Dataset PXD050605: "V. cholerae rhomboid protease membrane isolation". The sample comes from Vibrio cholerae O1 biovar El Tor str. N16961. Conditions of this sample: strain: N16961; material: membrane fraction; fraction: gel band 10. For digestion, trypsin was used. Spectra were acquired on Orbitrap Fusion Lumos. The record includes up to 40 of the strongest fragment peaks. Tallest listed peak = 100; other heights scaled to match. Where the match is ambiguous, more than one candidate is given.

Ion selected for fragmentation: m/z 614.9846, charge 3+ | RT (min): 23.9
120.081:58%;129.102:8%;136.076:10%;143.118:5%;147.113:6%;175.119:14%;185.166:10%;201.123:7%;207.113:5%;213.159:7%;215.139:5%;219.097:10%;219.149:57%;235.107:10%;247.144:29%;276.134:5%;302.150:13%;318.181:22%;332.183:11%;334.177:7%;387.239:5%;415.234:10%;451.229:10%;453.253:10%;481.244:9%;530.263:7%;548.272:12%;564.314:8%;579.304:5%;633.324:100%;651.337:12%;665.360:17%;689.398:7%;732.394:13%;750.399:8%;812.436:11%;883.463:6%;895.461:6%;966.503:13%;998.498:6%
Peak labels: 175.12 is y(1)+ +R | 451.23 is y(3)+ +FE | 564.31 is y(4)+ +L | 665.36 is y(5)+ +T | 812.44 is y(6)+ +F | 883.46 is y(7)+ +A | 998.50 is y(8)+ +D | 213.16 is b(2)+ +VL | 185.17 is a(2)+ | 276.13 is internal AGF | 120.08 is imm F
Proposed peptides:
  VLAGFAGGTADAFTLFER (prob. 90%)
Modified residues: none; Calculated monoisotopic mass: 1841.9312 Da; Error: +0.4 ppm; Intensity explained: 27%; Bonds covered: 8 of 17; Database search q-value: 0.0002; From protein: ATP-dependent protease subunit HslV (hslV, Q9KNQ6); Location: 43-60; Precursor neutral mass: 1841.932 Da